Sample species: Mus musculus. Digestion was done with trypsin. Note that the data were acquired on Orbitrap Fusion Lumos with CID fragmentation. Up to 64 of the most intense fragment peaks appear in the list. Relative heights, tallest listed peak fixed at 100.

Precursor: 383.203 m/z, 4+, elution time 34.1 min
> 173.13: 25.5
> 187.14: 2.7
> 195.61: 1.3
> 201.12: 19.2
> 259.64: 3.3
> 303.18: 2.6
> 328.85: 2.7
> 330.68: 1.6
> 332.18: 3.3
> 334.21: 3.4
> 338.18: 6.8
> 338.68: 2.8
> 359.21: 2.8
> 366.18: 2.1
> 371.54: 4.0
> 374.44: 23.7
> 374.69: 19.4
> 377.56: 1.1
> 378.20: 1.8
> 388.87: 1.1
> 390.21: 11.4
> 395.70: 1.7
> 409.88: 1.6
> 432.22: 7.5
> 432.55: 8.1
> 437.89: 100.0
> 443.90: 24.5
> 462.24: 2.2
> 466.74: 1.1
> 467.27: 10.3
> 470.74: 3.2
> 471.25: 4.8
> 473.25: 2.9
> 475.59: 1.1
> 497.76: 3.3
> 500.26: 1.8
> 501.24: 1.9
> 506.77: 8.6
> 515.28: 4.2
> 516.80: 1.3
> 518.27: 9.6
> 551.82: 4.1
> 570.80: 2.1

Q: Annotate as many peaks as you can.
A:
- y2+, 303.18
- y3+, 390.21
- y3++, 195.61
- y4+, 518.27
- y4++, 259.64
- y6++, 338.68
- y11+++, 443.90
- b2+, 201.12
- b8++, 471.25
- b9++, 506.77
- b10++, 570.80
- y4-H2O+, 500.26
- y4-NH3+, 501.24
- b8-H2O++, 462.24
- b9-H2O++, 497.76
- a2+, 173.13

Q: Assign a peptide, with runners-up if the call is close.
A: SIFQHIQSAQSQR, firm

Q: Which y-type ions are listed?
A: y2, y3, y4, y6 and y11.